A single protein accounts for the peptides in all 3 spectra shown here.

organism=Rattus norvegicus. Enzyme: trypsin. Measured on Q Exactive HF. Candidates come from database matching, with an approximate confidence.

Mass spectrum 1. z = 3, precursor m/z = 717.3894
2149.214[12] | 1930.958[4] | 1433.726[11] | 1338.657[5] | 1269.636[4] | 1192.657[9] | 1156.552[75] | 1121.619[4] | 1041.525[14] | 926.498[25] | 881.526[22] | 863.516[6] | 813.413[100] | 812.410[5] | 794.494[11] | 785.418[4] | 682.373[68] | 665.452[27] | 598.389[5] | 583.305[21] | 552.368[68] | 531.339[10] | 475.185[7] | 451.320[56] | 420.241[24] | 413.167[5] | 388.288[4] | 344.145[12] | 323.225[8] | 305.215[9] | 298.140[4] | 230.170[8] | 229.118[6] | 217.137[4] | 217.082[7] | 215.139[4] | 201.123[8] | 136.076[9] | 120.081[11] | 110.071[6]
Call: (tmtpro)-N(deam)YVMIDDISELTK(tmtpro)
Conf.: near certain
Not ruled out: none
Peak annotations: 136.076 [imm. Y] | 201.123 [internal IS] | 215.139 [internal LT] | 217.082 [internal SE] | 229.118 [internal ID] | 305.215 [tag ion] | 344.145 [internal IDD] | 420.241 [b1] | 451.320 [y1] | 475.185 [internal MIDD] | 552.368 [y2] | 583.305 [b2] | 665.452 [y3] | 682.373 [b3] | 785.418 [a4] | 794.494 [y4] | 813.413 [b4] | 863.516 [y5-H2O] | 881.526 [y5] | 926.498 [b5] | 1041.525 [b6] | 1156.552 [b7] | 1269.636 [b8] | 1338.657 [b9-H2O]

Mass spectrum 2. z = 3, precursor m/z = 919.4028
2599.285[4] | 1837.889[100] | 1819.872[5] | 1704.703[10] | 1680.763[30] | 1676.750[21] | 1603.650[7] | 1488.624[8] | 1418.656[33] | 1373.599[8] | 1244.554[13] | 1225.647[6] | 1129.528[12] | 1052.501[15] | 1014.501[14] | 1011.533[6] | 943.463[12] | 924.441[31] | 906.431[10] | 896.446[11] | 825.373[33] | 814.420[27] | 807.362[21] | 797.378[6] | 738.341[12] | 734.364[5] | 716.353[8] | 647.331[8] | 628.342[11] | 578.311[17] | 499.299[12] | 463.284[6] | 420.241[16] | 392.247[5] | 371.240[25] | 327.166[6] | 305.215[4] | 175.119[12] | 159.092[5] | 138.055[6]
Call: (tmtpro)-SADC(cam)SVQTDDEDN(deam)AEWEQPVR
Conf.: near certain
Not ruled out: none
Peak annotations: 159.092 [imm. W] | 175.119 [y1] | 305.215 [tag ion] | 371.240 [y3] | 392.247 [b1] | 463.284 [b2] | 499.299 [y4] | 578.311 [b3] | 628.342 [y5] | 738.341 [b4] | 797.378 [a5] | 807.362 [b5-H2O] | 814.420 [y6] | 825.373 [b5] | 896.446 [a6] | 906.431 [b6-H2O] | 924.441 [b6] | 943.463 [y7] | 1014.501 [y8] | 1052.501 [b7] | 1129.528 [y9] | 1244.554 [y10] | 1373.599 [y11] | 1488.624 [y12] | 1603.650 [y13] | 1704.703 [y14]

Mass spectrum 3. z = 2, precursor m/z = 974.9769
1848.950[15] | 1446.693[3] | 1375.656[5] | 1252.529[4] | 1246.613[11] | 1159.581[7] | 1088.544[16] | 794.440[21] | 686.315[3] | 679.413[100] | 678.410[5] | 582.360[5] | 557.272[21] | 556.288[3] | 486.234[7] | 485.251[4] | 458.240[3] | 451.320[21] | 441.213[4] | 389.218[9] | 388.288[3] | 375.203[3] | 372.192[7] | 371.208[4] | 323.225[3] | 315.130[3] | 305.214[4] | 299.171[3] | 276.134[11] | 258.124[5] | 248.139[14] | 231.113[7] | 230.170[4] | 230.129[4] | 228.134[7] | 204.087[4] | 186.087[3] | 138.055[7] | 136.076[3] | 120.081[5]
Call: QFLNAESAYMDPMK(tmtpro)
Conf.: near certain
Not ruled out: none
Peak annotations: 120.081 [imm. F] | 136.076 [imm. Y] | 186.087 [internal NA] | 228.134 [internal LN] | 248.139 [a2] | 258.124 [b2-H2O] | 276.134 [b2] | 299.171 [internal LNA] | 305.214 [tag ion] | 315.130 [internal NAE] | 371.208 [b3-H2O] | 372.192 [b3-NH3] | 375.203 [internal FLN] | 389.218 [b3] | 451.320 [y1] | 485.251 [b4-H2O] | 486.234 [b4-NH3] | 556.288 [b5-H2O] | 557.272 [b5-NH3] | 582.360 [y2] | 679.413 [y3] | 686.315 [b6-NH3] | 794.440 [y4] | 1088.544 [y6] | 1159.581 [y7] | 1246.613 [y8] | 1252.529 [b11-H2O] | 1375.656 [y9] | 1446.693 [y10]

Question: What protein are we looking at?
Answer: Protein bassoon (Bsn, O88778).